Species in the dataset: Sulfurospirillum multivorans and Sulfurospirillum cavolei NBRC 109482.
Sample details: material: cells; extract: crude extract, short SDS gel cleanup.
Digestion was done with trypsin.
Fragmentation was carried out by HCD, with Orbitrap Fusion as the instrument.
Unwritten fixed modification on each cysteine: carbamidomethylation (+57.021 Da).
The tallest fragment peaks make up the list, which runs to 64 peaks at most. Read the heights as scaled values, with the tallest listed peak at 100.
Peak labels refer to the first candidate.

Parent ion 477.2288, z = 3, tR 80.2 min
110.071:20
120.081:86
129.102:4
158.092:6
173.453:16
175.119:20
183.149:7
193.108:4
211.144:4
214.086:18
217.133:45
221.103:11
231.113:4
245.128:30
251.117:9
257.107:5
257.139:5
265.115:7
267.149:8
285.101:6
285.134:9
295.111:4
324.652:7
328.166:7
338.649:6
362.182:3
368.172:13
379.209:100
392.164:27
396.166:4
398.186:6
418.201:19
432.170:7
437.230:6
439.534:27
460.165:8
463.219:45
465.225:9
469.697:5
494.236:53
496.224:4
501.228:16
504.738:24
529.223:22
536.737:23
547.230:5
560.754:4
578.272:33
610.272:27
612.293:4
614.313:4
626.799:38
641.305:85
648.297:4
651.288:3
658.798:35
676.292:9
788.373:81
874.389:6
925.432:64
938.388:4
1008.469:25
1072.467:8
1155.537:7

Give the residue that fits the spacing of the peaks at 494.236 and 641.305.
Here the gap is 147.069, a match for phenylalanine (F) with its residue mass of 147.068.

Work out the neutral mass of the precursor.
It is 1428.665 Da, since (m/z − 1.00728) × 3 gives that value.

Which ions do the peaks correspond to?
110.071: imm(H), 120.081: imm(F), 158.092: y1-NH3, 175.119: y1, 183.149: a2, 211.144: b2, 217.133: int(PF-CO), 245.128: int(PF), 257.107: int(M[+15.9949]H-CO), 257.139: int(HF-CO), 285.101: int(M[+15.9949]H), 285.134: int(HF), 295.111: int(FM[+15.9949]), 362.182: y3-NH3, 379.209: y3, 392.164: int(PFM[+15.9949]), 432.170: int(FM[+15.9949]H), 439.534: y10+++, 463.219: y7++, 494.236: y4, 504.738: y8-CH4SO++, 529.223: int(PFM[+15.9949]H), 536.737: y8++, 547.230: int(HFFD), 578.272: y9-CH4SO++, 610.272: y9++, 626.799: y10-CH4SO++, 641.305: y5, 658.798: y10++, 676.292: int(PFM[+15.9949]HF), 788.373: y6, 925.432: y7, 1008.469: y8-CH4SO, 1072.467: y8, 1155.537: y9-CH4SO

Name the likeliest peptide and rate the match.
- IPFM[+15.9949]HFFDGFR (prob. 0.99)